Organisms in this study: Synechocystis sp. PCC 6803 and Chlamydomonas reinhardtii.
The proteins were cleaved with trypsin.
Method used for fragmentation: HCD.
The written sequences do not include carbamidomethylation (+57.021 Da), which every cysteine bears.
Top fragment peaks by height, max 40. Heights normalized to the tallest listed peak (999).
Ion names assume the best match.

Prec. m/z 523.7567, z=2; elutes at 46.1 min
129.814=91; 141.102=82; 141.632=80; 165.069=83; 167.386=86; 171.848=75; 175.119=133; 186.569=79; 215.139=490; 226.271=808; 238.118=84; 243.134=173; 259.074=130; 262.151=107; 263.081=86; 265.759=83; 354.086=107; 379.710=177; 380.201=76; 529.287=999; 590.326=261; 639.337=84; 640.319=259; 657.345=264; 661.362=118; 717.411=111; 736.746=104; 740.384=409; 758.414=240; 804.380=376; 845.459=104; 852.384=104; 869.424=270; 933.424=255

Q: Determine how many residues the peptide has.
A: 8 residues in total.

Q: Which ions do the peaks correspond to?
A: [(175.12, "y1 +R"), (529.29, "y4 +PWA"), (657.35, "y5 +Q"), (804.38, "y6 +M(ox)"), (933.42, "y7 +E"), (243.13, "b2 +IE"), (640.32, "y5-17"), (740.38, "y6-64"), (869.42, "y7-64"), (215.14, "a2")]

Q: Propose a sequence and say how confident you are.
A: IEM(ox)QPWAR (secure, 99%)

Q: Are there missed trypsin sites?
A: No missed cleavages.